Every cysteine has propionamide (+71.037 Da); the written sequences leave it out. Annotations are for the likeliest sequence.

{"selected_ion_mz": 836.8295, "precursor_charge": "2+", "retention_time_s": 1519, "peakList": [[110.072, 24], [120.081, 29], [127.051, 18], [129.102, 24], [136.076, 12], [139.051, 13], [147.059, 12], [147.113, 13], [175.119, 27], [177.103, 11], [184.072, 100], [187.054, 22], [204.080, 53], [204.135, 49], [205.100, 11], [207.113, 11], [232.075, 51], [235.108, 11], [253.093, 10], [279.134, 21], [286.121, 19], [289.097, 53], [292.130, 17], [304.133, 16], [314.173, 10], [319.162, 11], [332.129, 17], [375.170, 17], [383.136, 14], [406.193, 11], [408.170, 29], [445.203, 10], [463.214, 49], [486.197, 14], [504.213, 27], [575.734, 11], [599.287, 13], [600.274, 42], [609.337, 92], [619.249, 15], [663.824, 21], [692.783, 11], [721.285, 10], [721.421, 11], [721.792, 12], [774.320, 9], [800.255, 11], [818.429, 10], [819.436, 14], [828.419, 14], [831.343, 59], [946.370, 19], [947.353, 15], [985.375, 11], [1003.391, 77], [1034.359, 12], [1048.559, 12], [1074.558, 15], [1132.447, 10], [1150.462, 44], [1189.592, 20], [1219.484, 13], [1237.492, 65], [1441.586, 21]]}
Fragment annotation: 110.07: Imm-H, 120.08: Imm-F, 129.10: y1-H2O, 147.11: y1, 177.10: internal GF-CO, 204.08: a2, 204.14: y2, 205.10: internal GF, 207.11: internal FS-CO, 232.08: b2, 235.11: internal FS, 289.10: b3, 292.13: internal GFS, 319.16: y3, 406.19: y4, 445.20: y5-H2O, 463.21: y5, 575.73: y11²⁺, 600.27: y6, 619.25: y12²⁺, 692.78: y13²⁺, 774.32: y7, 831.34: y8, 946.37: y9, 985.38: y10-H2O, 1003.39: y10, 1132.45: y11-H2O, 1150.46: y11, 1219.48: y12-H2O, 1237.49: y12, 1441.59: y14
Sequences that fit:
1. GCGFSFGDGCHGSDGK	0.99
Modifications: only the fixed ones | Chemical formula: C68H97N21O25S2 | Matched intensity: 55% | Backbone bonds with an ion: 14 of 15 | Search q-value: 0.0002 | Stretches of unproven order: G1-C2

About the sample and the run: Cleavage enzyme: trypsin. Source instrument: Q Exactive.